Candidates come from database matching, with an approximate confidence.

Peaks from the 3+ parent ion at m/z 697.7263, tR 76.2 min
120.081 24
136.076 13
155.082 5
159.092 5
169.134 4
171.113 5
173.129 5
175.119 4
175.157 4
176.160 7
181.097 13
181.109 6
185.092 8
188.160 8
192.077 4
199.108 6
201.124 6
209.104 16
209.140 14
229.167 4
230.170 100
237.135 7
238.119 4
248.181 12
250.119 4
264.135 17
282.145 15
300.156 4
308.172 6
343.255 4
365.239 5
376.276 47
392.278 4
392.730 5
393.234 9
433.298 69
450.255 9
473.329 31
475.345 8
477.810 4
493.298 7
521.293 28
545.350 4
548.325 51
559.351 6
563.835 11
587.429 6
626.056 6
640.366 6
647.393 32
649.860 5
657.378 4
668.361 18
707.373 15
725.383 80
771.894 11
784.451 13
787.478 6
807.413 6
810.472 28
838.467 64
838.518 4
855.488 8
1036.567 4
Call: (+229.16)-YGAFGLPTTVAHVDGK(+229.16) (99%)
PTMs: a TMT 6/10/11-plex tag on the N-terminus and a TMT 6/10/11-plex tag on K16
Calculated mass: 2090.1566 Da
Intensity explained: 78%
Cleavages seen: 13 of 15
Protein match: Glutathione S-transferase kappa 1 (Gstk1, Q9DCM2)
Taxon: Mus musculus
Neutral mass: 2090.157 Da
Peak annotations: 230.170 = intact tag | 725.383 = b5 | 433.298 = y2 | 838.467 = b6 | 548.325 = y3 | 376.276 = y1 | 647.393 = y4 | 810.472 = a6 | 521.293 = b3 | 120.081 = immonium F | 668.361 = b4 | 209.104 = int(AH) | 282.145 = int(PTT-H2O) | 707.373 = b5-H2O | 209.140 = int(HV-CO) | 784.451 = y5 | 136.076 = immonium Y | 181.097 = int(PT-H2O) | 450.255 = b2 | 393.234 = b1 | 855.488 = y6 | 237.135 = int(HV) | 493.298 = a3 | 199.108 = int(PT) | 201.124 = int(TV) | 640.366 = a4 | 181.109 = int(AH-CO) | 308.172 = int(VAH) | 171.113 = int(GL) | 365.239 = a1 | 392.730 = y5(2+) | 173.129 = int(TV-CO) | 300.156 = int(PTT) | 1036.567 = b8

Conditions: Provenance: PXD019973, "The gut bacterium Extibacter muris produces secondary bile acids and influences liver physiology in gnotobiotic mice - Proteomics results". In terms of species, the sample is from Mus musculus. Recorded for this sample: material: liver. Proteolysis: trypsin. The mass spectrometer was Q Exactive HF.